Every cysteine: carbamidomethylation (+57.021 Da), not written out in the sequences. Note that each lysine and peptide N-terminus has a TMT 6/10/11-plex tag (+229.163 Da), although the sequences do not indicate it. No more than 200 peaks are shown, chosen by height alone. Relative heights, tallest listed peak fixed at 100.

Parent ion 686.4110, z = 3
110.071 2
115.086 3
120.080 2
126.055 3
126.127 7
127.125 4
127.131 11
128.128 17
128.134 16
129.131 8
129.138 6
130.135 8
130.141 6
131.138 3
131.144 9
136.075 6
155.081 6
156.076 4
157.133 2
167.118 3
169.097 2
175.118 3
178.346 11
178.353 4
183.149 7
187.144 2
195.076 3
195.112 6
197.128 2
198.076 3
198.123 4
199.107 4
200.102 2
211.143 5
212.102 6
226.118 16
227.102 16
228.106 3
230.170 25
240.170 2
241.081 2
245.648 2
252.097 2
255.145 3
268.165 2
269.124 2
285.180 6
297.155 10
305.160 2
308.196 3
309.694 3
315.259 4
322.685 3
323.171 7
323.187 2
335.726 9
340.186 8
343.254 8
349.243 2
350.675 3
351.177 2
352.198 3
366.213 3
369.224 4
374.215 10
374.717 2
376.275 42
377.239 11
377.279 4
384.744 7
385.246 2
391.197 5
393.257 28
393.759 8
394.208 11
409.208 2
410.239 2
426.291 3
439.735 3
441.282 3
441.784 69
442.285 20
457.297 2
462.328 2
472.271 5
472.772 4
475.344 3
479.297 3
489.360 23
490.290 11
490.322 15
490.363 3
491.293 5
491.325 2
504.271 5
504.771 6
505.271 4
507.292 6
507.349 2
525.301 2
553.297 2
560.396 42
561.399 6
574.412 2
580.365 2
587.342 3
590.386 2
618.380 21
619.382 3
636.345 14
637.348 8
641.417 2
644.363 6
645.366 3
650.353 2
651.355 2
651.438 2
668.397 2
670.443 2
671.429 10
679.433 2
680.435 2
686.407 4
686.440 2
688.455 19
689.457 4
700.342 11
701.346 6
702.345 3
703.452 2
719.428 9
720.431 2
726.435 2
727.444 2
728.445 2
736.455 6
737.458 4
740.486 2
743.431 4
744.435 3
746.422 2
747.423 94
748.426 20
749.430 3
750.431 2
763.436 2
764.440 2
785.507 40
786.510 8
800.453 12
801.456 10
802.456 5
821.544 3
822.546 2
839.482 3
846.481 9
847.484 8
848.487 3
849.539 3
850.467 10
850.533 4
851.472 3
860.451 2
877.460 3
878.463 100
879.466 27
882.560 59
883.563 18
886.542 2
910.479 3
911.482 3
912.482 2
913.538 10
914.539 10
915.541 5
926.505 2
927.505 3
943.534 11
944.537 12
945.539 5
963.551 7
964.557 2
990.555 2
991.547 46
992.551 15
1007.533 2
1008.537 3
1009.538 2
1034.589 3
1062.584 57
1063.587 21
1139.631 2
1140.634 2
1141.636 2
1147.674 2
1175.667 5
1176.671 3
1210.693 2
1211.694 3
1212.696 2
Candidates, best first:
1) FLQEMIAIPPQAIK: tentative, 50%
2) FLQEMLAIPPQAIK: tentative, 50%
I/L variants: identical fragment masses.
Precursor neutral mass: 2056.211 Da
Labelled peaks (top candidate): 120.080 (immonium F), 126.127 (tag reporter), 127.125 (tag reporter), 127.131 (tag reporter), 128.128 (tag reporter), 128.134 (tag reporter), 129.131 (tag reporter), 129.138 (tag reporter), 130.135 (tag reporter), 130.141 (tag reporter), 131.138 (tag reporter), 131.144 (tag reporter), 167.118 (int(PP-CO)), 183.149 (int(IP-CO)), 195.112 (int(PP)), 198.123 (int(PQ-CO)), 200.102 (int(QA)), 211.143 (int(IP)), 226.118 (int(PQ)), 230.170 (whole tag), 297.155 (int(PQA)), 308.196 (int(IPP)), 323.171 (int(PPQ)), 349.243 (a1), 376.275 (y1), 377.239 (b1), 377.279 (y1 13C), 384.744 (y5-NH3^2), 385.246 (y5-NH3^2 13C), 393.257 (y5^2), 393.759 (y5^2 13C), 394.208 (int(PPQA)), 410.239 (int(PQAI)), 441.784 (y6^2), 442.285 (y6^2 13C), 462.328 (a2), 489.360 (y2), 490.322 (b2), 490.363 (y2 13C), 491.325 (b2 13C), 507.292 (int(PPQAI)), 560.396 (y3), 561.399 (y3 13C), 590.386 (y9^2), 618.380 (b3), 619.382 (b3 13C), 670.443 (y4-H2O), 671.429 (y4-NH3), 686.407 (precursor^3), 688.455 (y4), 689.457 (y4 13C), 719.428 (a4), 720.431 (a4 13C), 747.423 (b4), 748.426 (b4 13C), 749.430 (b4 13C2), 750.431 (b4 13C3), 785.507 (y5), 786.510 (y5 13C), 850.467 (a5), 851.472 (a5 13C), 860.451 (b5-H2O), 878.463 (b5), 879.466 (b5 13C), 882.560 (y6), 883.563 (y6 13C), 963.551 (a6), 964.557 (a6 13C), 991.547 (b6), 992.551 (b6 13C), 1034.589 (a7), 1062.584 (b7), 1063.587 (b7 13C), 1147.674 (a8), 1175.667 (b8), 1176.671 (b8 13C)

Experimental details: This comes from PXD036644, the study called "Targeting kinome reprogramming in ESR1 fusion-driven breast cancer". Species listed for the study: Homo sapiens and Mus musculus. Recorded for this sample: material: patient-derived xenograft tumor; clinical group: ER-positive breast cancer; fraction: 04. Proteins were subjected to digestion with trypsin. The fragmentation method was HCD, and the measurements were made on LTQ Orbitrap.